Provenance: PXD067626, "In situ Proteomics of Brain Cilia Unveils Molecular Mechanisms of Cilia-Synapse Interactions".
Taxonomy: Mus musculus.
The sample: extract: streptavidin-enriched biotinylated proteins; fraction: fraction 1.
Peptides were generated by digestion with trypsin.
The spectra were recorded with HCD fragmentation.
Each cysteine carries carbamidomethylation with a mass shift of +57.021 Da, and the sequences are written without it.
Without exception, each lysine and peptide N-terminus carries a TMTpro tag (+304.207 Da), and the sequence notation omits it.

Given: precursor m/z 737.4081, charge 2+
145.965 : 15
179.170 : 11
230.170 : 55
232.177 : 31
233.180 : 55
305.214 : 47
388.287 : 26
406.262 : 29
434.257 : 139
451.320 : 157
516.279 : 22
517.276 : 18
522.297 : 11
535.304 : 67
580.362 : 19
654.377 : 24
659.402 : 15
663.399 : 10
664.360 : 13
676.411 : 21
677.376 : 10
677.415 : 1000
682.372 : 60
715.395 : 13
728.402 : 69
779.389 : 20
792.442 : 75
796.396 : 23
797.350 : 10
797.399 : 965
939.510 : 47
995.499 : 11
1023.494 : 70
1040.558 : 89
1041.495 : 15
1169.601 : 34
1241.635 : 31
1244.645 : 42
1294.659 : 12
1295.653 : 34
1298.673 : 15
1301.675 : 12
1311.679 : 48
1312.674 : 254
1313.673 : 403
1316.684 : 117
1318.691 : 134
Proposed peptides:
1) ETFDPEK - 0.99
Modified residues: only the fixed ones
Chemical formula: C54[13C]14H106N10[15N]4O21
Calculated mass: 1472.8008 Da
Precursor error: +0.6 ppm
Share of listed intensity explained: 66%
Cleavages seen: 6 of 6
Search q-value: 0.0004
Observed mass: 1472.802 Da
Interpreted peaks:
mz,ion
677.415,y_3
797.399,b_4
451.320,y_1
434.257,b_1
1040.558,y_6
792.442,y_4
1023.494,b_6
728.402,parent-H2O(2+)
535.304,b_2
682.372,b_3
305.214,tag ion
939.510,y_5
406.262,a_1
654.377,a_3
779.389,b_4-H2O
580.362,y_2
659.402,y_3-H2O
664.360,b_3-H2O
995.499,a_6